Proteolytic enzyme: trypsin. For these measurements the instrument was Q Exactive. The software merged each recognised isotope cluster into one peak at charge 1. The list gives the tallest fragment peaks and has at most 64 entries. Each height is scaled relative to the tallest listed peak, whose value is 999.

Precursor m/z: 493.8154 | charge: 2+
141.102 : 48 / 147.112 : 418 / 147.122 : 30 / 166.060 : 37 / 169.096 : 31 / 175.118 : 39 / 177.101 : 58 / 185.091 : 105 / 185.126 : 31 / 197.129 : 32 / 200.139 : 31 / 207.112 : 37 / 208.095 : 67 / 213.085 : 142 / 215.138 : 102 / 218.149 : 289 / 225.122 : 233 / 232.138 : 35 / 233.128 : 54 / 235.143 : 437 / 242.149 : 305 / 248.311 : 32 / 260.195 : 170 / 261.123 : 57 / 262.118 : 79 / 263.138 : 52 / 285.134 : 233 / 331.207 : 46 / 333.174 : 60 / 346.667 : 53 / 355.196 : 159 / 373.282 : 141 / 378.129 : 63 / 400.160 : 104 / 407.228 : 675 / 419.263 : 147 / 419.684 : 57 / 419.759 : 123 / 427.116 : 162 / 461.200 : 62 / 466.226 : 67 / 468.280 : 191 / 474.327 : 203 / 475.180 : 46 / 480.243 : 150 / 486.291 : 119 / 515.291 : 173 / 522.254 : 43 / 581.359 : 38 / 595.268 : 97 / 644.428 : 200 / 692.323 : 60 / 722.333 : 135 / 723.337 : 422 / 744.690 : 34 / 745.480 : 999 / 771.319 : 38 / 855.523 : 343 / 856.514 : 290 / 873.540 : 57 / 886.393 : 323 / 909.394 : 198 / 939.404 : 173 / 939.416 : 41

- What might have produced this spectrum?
  #1 IQTGITLLK - 0.99

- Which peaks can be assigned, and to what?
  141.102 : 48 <unknown> / 147.112 : 418 <y1> / 147.122 : 30 <unknown> / 166.060 : 37 <unknown> / 169.096 : 31 <unknown> / 175.118 : 39 <unknown> / 177.101 : 58 <unknown> / 185.091 : 105 <unknown> / 185.126 : 31 <unknown> / 197.129 : 32 <unknown> / 200.139 : 31 <unknown> / 207.112 : 37 <unknown> / 208.095 : 67 <unknown> / 213.085 : 142 <unknown> / 215.138 : 102 <unknown> / 218.149 : 289 <unknown> / 225.122 : 233 <b2-NH3> / 232.138 : 35 <unknown> / 233.128 : 54 <unknown> / 235.143 : 437 <unknown> / 242.149 : 305 <b2> / 248.311 : 32 <unknown> / 260.195 : 170 <y2> / 261.123 : 57 <unknown> / 262.118 : 79 <unknown> / 263.138 : 52 <unknown> / 285.134 : 233 <unknown> / 331.207 : 46 <unknown> / 333.174 : 60 <unknown> / 346.667 : 53 <unknown> / 355.196 : 159 <unknown> / 373.282 : 141 <y3> / 378.129 : 63 <unknown> / 400.160 : 104 <unknown> / 407.228 : 675 <unknown> / 419.263 : 147 <unknown> / 419.684 : 57 <unknown> / 419.759 : 123 <unknown> / 427.116 : 162 <unknown> / 461.200 : 62 <unknown> / 466.226 : 67 <unknown> / 468.280 : 191 <unknown> / 474.327 : 203 <y4> / 475.180 : 46 <unknown> / 480.243 : 150 <unknown> / 486.291 : 119 <unknown> / 515.291 : 173 <unknown> / 522.254 : 43 <unknown> / 581.359 : 38 <unknown> / 595.268 : 97 <unknown> / 644.428 : 200 <y6> / 692.323 : 60 <unknown> / 722.333 : 135 <unknown> / 723.337 : 422 <unknown> / 744.690 : 34 <unknown> / 745.480 : 999 <y7> / 771.319 : 38 <unknown> / 855.523 : 343 <y8-H2O> / 856.514 : 290 <y8-NH3> / 873.540 : 57 <y8> / 886.393 : 323 <unknown> / 909.394 : 198 <unknown> / 939.404 : 173 <unknown> / 939.416 : 41 <unknown>

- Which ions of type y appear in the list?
  y1, y2, y3, y4, y6, y7 and y8.